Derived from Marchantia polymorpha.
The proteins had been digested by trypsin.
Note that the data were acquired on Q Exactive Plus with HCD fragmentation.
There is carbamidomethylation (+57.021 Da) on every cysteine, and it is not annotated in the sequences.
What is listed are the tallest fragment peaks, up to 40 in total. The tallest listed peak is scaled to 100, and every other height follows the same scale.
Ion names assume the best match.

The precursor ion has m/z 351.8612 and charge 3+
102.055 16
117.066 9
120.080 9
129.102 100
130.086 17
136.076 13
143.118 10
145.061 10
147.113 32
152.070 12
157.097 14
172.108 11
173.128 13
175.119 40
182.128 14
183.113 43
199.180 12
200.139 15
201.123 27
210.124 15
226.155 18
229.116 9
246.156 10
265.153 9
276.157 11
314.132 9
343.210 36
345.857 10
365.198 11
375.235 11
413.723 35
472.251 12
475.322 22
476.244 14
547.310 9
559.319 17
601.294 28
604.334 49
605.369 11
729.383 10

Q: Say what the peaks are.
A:
mz,ion
102.055,E immonium
172.108,y3²⁺
175.119,y1
200.139,a2
210.124,b2-H2O
246.156,y2
343.210,y3
345.857,precursor-H2O³⁺
365.198,y6²⁺
413.723,y7²⁺
472.251,y4
601.294,y5
729.383,y6

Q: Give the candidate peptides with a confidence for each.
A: QVPKEEPAR, probability 0.99

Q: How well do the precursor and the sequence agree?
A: Calculated m/z 351.8611 implies an error of +0.3 ppm.

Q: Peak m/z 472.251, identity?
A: The identity of the m/z 472.251 peak is y4: the last 4 residues (EPAR), charge 1+.